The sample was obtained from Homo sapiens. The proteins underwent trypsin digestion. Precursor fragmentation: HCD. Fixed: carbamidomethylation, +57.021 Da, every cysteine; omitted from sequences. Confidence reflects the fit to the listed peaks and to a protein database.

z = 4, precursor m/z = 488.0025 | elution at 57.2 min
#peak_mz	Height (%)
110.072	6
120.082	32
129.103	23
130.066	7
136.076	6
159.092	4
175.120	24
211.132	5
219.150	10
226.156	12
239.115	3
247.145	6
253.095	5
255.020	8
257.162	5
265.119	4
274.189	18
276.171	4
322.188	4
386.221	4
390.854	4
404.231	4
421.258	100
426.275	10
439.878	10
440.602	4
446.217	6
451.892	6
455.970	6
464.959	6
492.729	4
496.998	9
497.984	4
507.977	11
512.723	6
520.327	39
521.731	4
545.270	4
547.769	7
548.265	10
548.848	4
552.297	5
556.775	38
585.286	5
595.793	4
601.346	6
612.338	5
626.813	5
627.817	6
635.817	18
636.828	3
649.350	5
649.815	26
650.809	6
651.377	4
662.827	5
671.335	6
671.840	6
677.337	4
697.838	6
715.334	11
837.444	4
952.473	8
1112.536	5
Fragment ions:
175.120,y1
274.189,y2
421.258,y3
211.132,y3++
520.327,y4
837.444,y6
952.473,y7
545.270,y8++
595.793,y9++
697.838,y11++
226.156,b2
426.275,b4
612.338,b6
1112.536,b10
556.775,b10++
649.815,b11++
715.334,b12++
257.162,y2-NH3
404.231,y3-NH3
547.769,b10-H2O++
548.265,b10-NH3++
219.150,int VF-CO
239.115,int TH
247.145,int VF
253.095,int HD
110.072,immonium H
120.082,immonium F
159.092,immonium W
Candidate: KPTVEGFTHDWMVFVR
ID confidence: near certain
Modified residues: none; Molecular formula: C91H133N23O23S; Calculated mass: 1947.9665 Da; Intensity explained: 64%; Protein match: Protein AF-9 (MLLT3, P42568); Taxon: Homo sapiens